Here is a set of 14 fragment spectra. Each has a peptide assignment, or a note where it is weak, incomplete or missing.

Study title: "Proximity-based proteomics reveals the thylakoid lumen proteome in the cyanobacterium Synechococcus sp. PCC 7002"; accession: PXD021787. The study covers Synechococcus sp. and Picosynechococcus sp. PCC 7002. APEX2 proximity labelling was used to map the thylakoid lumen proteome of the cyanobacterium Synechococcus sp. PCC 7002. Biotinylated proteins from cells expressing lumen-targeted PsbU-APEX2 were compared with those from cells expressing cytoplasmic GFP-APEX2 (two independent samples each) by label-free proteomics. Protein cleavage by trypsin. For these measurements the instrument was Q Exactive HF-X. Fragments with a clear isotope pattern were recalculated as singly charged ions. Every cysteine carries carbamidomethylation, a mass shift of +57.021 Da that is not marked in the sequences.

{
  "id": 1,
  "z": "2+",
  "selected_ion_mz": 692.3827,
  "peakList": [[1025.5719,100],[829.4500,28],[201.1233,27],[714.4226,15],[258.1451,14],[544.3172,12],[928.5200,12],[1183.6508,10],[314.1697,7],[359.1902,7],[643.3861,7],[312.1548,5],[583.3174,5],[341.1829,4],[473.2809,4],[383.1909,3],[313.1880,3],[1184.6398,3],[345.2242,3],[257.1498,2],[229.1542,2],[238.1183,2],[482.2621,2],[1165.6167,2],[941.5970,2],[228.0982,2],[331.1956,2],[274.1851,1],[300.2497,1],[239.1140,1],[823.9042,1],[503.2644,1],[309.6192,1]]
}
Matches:
1) SLGTPVDAVAQAVR, 99%
Peak annotations:
- 274.1851: y2
- 345.2242: y3
- 473.2809: y4
- 544.3172: y5
- 643.3861: y6
- 714.4226: y7
- 829.4500: y8
- 928.5200: y9
- 1025.5719: y10
- 1183.6508: y12
- 201.1233: b2
- 258.1451: b3
- 359.1902: b4
- 1165.6167: y12-H2O
- 583.3174: y12-H2O 2+
- 341.1829: b4-H2O
- 331.1956: a4
- 312.1548: internal-PVD
- 383.1909: internal-PVDA
- 482.2621: internal-PVDAV

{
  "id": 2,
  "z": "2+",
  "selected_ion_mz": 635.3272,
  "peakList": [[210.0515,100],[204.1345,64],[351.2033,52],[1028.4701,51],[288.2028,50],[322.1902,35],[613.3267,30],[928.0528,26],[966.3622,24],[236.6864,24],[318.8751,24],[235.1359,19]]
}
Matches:
1) KLNEGDVYFGK, 90%
Peak annotations:
- 204.1345: y2
- 351.2033: y3
- 613.3267: y5
- 1028.4701: y9

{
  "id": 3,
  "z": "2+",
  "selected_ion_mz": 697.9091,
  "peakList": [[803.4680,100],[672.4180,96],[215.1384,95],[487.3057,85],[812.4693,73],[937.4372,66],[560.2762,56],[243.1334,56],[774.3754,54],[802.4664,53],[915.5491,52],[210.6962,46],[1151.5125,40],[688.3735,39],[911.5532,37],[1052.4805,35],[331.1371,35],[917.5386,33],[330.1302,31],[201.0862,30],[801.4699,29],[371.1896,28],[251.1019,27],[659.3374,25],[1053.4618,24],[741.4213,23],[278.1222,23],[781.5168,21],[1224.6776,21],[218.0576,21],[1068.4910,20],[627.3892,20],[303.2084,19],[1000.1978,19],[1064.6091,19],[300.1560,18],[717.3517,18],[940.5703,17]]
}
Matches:
1) AVEALVANPNIKR, 90%
Peak annotations:
- 303.2084: y2
- 627.3892: y5
- 741.4213: y6
- 812.4693: y7
- 911.5532: y8
- 1224.6776: y11
- 300.1560: b3
- 371.1896: b4

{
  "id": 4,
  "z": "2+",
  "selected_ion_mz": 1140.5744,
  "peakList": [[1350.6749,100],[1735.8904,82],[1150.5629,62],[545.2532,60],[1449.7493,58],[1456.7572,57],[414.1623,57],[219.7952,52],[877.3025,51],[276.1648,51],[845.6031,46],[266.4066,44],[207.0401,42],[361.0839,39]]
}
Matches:
1) SETNIGTGAVSISSAAVELAQM[+15.9949]K, 60%
Peak annotations:
- 1150.5629: y11
- 1350.6749: y13
- 1449.7493: y14
- 1735.8904: y18
- 545.2532: b5
- 414.1623: b4-H2O

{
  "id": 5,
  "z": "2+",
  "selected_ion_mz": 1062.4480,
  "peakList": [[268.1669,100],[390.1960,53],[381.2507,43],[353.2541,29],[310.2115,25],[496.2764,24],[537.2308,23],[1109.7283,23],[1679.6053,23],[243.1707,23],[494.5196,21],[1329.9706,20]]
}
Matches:
1) APVIDDDAM[+15.9949]IDDNWM[+15.9949]KDQ, 90%
Peak annotations:
- 390.1960: y3
- 537.2308: y4
- 268.1669: b3
- 381.2507: b4
- 496.2764: b5
- 353.2541: a4
- 310.2115: internal-PVI

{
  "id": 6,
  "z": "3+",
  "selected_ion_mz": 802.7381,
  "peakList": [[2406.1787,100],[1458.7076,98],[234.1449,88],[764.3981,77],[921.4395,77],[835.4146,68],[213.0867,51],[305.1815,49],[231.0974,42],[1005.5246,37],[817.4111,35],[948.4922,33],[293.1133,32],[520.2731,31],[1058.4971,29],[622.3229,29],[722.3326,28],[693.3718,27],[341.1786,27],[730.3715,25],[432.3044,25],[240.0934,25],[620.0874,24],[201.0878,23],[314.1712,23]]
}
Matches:
1) KTEYEAIIGLETHCQLNTASK, 90%
Peak annotations:
- 234.1449: y2
- 305.1815: y3
- 520.2731: y5
- 921.4395: y8
- 1058.4971: y9
- 1458.7076: y13
- 722.3326: b6
- 835.4146: b7
- 948.4922: b8
- 1005.5246: b9
- 341.1786: b3-H2O
- 817.4111: b7-H2O
- 2406.1787: precursor
- 201.0878: internal-EA
- 213.0867: internal-TE-H2O
- 231.0974: internal-TE
- 293.1133: internal-EY
- 314.1712: internal-EAI

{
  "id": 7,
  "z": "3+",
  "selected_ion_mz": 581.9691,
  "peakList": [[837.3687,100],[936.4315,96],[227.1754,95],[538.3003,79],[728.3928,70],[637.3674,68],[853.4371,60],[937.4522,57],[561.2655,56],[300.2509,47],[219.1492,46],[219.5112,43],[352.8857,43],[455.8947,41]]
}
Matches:
1) IRETEVYSEVISYR, 90%
Peak annotations:
- 538.3003: y4
- 637.3674: y5
- 853.4371: y7
- 728.3928: b6

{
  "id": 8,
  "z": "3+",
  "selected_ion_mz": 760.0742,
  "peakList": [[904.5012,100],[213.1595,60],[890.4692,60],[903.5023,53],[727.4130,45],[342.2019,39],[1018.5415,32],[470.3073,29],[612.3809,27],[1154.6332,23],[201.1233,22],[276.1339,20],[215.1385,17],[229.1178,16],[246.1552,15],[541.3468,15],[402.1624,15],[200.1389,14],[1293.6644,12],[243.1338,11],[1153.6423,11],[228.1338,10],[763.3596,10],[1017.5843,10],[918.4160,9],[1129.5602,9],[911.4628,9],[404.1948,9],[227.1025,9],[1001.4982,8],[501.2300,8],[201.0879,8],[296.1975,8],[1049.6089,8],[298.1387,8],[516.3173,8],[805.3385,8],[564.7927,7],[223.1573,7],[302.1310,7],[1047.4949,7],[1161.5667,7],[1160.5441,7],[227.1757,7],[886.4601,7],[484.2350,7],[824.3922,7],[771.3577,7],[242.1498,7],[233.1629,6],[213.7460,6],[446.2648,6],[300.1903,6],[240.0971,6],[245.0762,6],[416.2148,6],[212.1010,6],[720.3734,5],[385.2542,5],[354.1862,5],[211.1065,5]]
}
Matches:
1) LVSIDSVTAVFQQYDAAPVVR, 90%
Peak annotations:
- 470.3073: y4
- 541.3468: y5
- 612.3809: y6
- 727.4130: y7
- 890.4692: y8
- 1018.5415: y9
- 1293.6644: y11
- 213.1595: b2
- 300.1903: b3
- 1001.4982: y9-NH3
- 1129.5602: y10-NH3
- 564.7927: y10-H2O 2+
- 296.1975: internal-PVV
- 404.1948: internal-FQQ

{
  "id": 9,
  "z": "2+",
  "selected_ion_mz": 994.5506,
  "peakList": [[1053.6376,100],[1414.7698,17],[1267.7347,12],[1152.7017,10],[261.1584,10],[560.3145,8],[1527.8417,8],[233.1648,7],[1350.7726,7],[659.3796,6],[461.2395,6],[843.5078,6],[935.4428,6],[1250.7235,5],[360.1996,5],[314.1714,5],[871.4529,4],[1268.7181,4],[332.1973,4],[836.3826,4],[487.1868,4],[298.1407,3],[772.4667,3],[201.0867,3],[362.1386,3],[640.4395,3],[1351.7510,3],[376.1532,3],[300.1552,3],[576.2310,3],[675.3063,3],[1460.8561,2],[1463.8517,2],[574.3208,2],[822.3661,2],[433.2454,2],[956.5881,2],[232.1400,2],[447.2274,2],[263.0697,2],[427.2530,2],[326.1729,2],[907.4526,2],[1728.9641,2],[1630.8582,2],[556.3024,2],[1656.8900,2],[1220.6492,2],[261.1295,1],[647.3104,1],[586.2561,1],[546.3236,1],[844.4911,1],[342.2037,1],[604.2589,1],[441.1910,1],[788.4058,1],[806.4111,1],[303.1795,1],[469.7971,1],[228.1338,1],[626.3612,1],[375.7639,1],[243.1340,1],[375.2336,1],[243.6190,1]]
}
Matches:
1) FLAELM[+15.9949]DVPIAIVSLGAGR, 99%
Peak annotations:
- 232.1400: y2
- 303.1795: y3
- 360.1996: y4
- 560.3145: y6
- 659.3796: y7
- 772.4667: y8
- 843.5078: y9
- 956.5881: y10
- 1053.6376: y11
- 1152.7017: y12
- 1267.7347: y13
- 1414.7698: y14
- 1527.8417: y15
- 1656.8900: y16
- 261.1584: b2
- 332.1973: b3
- 461.2395: b4
- 574.3208: b5
- 836.3826: b7
- 935.4428: b8
- 469.7971: y10-H2O 2+
- 1250.7235: y13-NH3
- 1350.7726: y14-CH4SO
- 1463.8517: y15-CH4SO
- 556.3024: b5-H2O
- 871.4529: b8-CH4SO
- 233.1648: a2
- 433.2454: a4
- 546.3236: a5
- 907.4526: a8
- 201.0867: internal-AE
- 243.1340: internal-EL
- 263.0697: internal-M[+15.9949]D
- 314.1714: internal-LAE
- 362.1386: internal-M[+15.9949]DV
- 376.1532: internal-LM[+15.9949]D
- 427.2530: internal-LAEL

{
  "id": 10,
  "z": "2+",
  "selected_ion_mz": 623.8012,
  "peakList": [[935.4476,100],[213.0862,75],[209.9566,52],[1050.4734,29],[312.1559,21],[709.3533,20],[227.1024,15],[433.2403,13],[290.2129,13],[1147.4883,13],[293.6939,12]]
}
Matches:
1) VPDPEFEGQTK, 90%
Peak annotations:
- 433.2403: y4
- 709.3533: y6
- 935.4476: y8
- 1050.4734: y9
- 312.1559: b3
- 213.0862: internal-PD
- 227.1024: internal-PE

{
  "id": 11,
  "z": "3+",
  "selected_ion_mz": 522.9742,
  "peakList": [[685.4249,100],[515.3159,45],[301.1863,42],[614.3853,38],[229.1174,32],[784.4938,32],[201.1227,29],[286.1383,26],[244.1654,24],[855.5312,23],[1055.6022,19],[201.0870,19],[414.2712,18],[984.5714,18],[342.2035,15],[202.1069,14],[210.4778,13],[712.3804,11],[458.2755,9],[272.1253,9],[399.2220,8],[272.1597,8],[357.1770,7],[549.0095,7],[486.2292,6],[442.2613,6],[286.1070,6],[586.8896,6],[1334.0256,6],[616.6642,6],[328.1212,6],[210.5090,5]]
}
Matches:
1) GIDILAEAVAVTLGPK, 99%
Peak annotations:
- 244.1654: y2
- 301.1863: y3
- 414.2712: y4
- 515.3159: y5
- 614.3853: y6
- 685.4249: y7
- 784.4938: y8
- 855.5312: y9
- 984.5714: y10
- 1055.6022: y11
- 286.1383: b3
- 399.2220: b4
- 712.3804: b7
- 201.0870: internal-AE
- 201.1227: internal-VT
- 229.1174: internal-ID
- 272.1253: internal-AEA
- 272.1597: internal-AVT
- 342.2035: internal-IDI

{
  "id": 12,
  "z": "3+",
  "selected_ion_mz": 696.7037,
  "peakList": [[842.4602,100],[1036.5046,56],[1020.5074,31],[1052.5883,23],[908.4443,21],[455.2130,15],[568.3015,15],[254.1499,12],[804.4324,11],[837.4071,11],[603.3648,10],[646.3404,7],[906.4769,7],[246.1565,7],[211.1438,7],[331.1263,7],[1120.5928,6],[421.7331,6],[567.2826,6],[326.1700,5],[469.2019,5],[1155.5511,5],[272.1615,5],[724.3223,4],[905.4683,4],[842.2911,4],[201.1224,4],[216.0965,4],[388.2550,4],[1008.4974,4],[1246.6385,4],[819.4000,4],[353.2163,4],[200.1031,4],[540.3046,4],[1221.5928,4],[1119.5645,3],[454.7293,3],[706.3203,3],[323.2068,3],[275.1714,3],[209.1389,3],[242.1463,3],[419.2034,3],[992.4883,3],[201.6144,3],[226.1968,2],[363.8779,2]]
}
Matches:
1) TTEHPGTLAQPIPVEEIQK, 99%
Peak annotations:
- 275.1714: y2
- 388.2550: y3
- 646.3404: y5
- 842.4602: y7
- 421.7331: y7 2+
- 1052.5883: y9
- 469.2019: b4
- 724.3223: b7
- 837.4071: b8
- 419.2034: b8 2+
- 908.4443: b9
- 454.7293: b9 2+
- 1036.5046: b10
- 567.2826: b11 2+
- 1246.6385: b12
- 706.3203: b7-H2O
- 819.4000: b8-H2O
- 200.1031: internal-AQ
- 211.1438: internal-PI
- 254.1499: internal-GTL-H2O
- 272.1615: internal-GTL
- 326.1700: internal-PVE
- 455.2130: internal-PVEE

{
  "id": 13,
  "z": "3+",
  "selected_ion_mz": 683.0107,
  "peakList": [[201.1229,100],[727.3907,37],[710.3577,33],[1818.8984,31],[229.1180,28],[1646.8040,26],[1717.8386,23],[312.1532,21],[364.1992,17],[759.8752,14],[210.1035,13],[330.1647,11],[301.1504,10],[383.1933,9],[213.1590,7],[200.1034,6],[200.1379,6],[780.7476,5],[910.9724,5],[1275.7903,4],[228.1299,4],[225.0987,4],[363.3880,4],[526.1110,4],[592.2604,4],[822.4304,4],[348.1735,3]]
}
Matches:
1) DITAQVTAIEYDPNRNAR, 90%
Peak annotations:
- 727.3907: y6
- 364.1992: y6 2+
- 710.3577: y12 2+
- 759.8752: y13 2+
- 1646.8040: y14
- 1717.8386: y15
- 1818.8984: y16
- 229.1180: b2
- 330.1647: b3
- 312.1532: b3-H2O
- 383.1933: b4-H2O
- 201.1229: a2
- 200.1034: internal-AQ
- 301.1504: internal-TAQ

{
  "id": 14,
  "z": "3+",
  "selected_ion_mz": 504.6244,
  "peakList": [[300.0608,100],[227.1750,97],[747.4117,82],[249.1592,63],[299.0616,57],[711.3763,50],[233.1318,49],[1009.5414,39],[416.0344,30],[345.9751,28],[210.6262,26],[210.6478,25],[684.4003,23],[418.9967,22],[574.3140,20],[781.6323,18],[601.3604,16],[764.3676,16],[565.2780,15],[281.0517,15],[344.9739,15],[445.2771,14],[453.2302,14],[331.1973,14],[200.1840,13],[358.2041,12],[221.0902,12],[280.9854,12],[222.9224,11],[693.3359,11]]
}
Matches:
1) LLLYGGAIHEAGAVK, 90%
Peak annotations:
- 445.2771: y5
- 574.3140: y6
- 711.3763: y7
- 1009.5414: y11
- 227.1750: b2